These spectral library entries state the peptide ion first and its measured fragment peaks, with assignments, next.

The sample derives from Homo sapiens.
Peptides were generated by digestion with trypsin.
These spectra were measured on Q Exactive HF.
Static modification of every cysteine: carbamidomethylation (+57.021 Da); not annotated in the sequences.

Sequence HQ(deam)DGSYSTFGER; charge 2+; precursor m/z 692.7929
110.072 100 imm(H)
120.081 2 imm(F)
129.103 4
138.066 4
147.113 2
155.093 3
173.130 3
175.119 22 y1
221.104 9
239.114 27 a2
246.182 2
249.099 18 b2-H2O
266.125 7
267.109 44 b2
283.141 2
301.150 3
302.451 5
304.042 4
326.144 3
361.183 3 y3
364.125 7 b3-H2O
382.137 10 b3
502.103 2
609.293 3 y5
627.828 2
628.324 3
651.277 2
659.826 7
660.326 8
674.775 3
683.284 3
683.793 8 prec-H2O++
696.333 10 y6
856.323 4
859.396 8 y7
911.390 3
946.423 4 y8
1003.450 31 y9
1100.473 4 y10-H2O
1118.471 72 y10
1229.500 4 y11-H2O
1246.529 6
1247.521 47 y11
1257.509 2
P(correct): 0.99